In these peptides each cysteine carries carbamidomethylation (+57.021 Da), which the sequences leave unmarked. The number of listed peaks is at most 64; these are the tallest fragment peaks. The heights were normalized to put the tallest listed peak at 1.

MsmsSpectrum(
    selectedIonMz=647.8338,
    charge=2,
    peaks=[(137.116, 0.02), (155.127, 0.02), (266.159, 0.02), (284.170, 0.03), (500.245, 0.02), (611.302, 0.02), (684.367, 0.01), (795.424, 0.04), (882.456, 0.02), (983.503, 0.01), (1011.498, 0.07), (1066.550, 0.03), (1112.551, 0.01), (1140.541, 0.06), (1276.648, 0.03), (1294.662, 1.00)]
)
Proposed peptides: {"IDR[Label:13C(6)15N(4)]TDAISEEK[Label:13C(6)15N(2)]": 0.99}
Molecular formula: C40[13C]12H89N9[15N]6O22
Mass error: -0.1 ppm
Intensity explained: 98%
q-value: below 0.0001
Source protein: Small COPII coat GTPase SAR1A (SAR1A, Q9NR31)
Taxon: Homo sapiens
Peak annotations: 1294.662 p, 1011.498 b9, 1140.541 b10, 795.424 b7, 1066.550 y9, 284.170 y2, 266.159 y2-18, 611.302 b5, 155.127 y1, 137.116 y1-18, 882.456 b8, 500.245 y4, 983.503 a9, 1112.551 a10, 684.367 y6

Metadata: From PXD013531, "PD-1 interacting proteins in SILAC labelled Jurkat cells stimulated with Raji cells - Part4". The sample originates from Homo sapiens. The sample: strain: Jurkat T cells with heavy-labelled Raji B cells; material: PD-1-OST affinity-purified complexes from cell lysate; extract: Strep-Tactin affinity purification. Enzymatic digestion was performed using trypsin. Instrument for these spectra: Orbitrap Fusion Lumos. Charge deconvolution was applied to those fragments whose charge was readable.